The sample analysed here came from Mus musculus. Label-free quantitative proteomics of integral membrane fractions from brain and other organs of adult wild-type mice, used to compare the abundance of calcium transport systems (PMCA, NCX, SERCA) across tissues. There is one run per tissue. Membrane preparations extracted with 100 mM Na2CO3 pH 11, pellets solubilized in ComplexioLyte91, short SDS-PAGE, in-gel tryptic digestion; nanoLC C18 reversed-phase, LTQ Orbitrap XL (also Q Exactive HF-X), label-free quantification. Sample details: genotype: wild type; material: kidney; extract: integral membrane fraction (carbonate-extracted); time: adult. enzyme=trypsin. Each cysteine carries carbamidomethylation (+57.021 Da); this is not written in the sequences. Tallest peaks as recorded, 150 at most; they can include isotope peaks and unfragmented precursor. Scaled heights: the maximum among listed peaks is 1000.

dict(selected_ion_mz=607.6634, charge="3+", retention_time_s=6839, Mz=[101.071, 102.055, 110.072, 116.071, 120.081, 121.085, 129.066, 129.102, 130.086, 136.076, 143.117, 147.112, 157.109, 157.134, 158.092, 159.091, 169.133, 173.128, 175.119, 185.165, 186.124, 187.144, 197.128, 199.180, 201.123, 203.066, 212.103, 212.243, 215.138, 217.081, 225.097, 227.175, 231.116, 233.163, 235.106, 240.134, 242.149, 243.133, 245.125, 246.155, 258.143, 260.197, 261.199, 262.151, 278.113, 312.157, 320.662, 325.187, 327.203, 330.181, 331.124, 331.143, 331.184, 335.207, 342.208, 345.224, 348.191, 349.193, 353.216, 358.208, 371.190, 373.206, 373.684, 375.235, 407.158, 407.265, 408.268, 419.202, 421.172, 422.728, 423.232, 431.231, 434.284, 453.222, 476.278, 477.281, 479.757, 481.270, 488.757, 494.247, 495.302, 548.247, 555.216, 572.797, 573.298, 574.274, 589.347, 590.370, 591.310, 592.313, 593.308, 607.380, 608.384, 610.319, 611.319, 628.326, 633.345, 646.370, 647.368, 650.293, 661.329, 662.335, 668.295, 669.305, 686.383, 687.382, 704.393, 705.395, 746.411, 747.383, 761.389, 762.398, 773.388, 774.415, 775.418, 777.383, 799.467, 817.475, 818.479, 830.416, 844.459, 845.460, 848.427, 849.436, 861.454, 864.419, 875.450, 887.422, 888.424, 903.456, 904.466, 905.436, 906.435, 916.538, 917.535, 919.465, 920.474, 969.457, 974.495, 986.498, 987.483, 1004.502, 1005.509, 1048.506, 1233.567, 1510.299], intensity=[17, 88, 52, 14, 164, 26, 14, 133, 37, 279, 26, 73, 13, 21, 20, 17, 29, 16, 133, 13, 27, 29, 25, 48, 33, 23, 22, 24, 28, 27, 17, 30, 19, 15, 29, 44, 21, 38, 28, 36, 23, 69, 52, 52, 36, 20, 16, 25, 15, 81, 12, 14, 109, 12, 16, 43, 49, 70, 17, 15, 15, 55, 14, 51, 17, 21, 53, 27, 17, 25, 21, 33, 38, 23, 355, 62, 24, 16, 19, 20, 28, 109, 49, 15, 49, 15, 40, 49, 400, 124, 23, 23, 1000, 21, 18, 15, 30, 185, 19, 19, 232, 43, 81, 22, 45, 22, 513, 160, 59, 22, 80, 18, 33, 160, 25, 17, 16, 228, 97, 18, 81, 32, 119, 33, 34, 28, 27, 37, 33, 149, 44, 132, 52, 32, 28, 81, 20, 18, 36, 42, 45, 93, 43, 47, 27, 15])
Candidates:
  EKIQEYNVLLDTLSR | confident
Modifications: none; Molecular formula: C80H133N21O27; Calculated mass: 1819.9680 Da; Mass error: +0.2 ppm; Source protein: Alpha-2-macroglobulin receptor-associated protein (Lrpap1, P55302); Observed mass: 1819.968 Da
Peak labels: 175.119 is y(1) | 262.151 is y(2) | 375.235 is y(3) | 476.278 is y(4) | 591.310 is y(5) | 704.393 is y(6) | 817.475 is y(7) | 916.538 is y(8) | 258.143 is b(2) | 628.326 is b(5) | 905.436 is b(7) | 453.222 is b(7)++ | 1004.502 is b(8) | 157.109 is y(1)-H2O | 158.092 is y(1)-NH3 | 245.125 is y(2)-NH3 | 358.208 is y(3)-NH3 | 573.298 is y(5)-H2O | 686.383 is y(6)-H2O | 799.467 is y(7)-H2O | 240.134 is b(2)-H2O | 353.216 is b(3)-H2O | 610.319 is b(5)-H2O | 773.388 is b(6)-H2O | 887.422 is b(7)-H2O | 986.498 is b(8)-H2O | 987.483 is b(8)-NH3 | 494.247 is b(8)-NH3++ | 102.055 is a(1) | 173.128 is int(LS-CO) | 187.144 is int(TL-CO) | 197.128 is int(TL-H2O) | 199.180 is int(LL-CO) | 201.123 is int(LS) | 215.138 is int(TL) | 217.081 is int(DT) | 227.175 is int(LL) | 242.149 is int(IQ) | 278.113 is int(YN) | 327.203 is int(NVL) | 371.190 is int(IQE) | 407.158 is int(EYN) | 421.172 is int(QEY) | 101.071 is imm. Q | 136.076 is imm. Y | 477.281 is y(4) isotope | 592.313 is y(5) isotope | 687.382 is y(6)-H2O isotope | 705.395 is y(6) isotope | 818.479 is y(7) isotope | 888.424 is b(7)-H2O isotope | 906.435 is b(7) isotope | 917.535 is y(8) isotope | 1005.509 is b(8) isotope
Further peaks fit a co-eluting peptide: RFDEILEASDGIMVAR (3+, m/z 607.98): 246.155 is y(2) | 345.224 is y(3) | 419.202 is b(3) | 548.247 is b(4) | 589.347 is y(5) | 646.370 is y(6) | 661.329 is b(5) | 774.415 is b(6) | 848.427 is y(8) | 903.456 is b(7) | 919.465 is y(9) | 974.495 is b(8) | 1048.506 is y(10) | 1233.567 is b(11)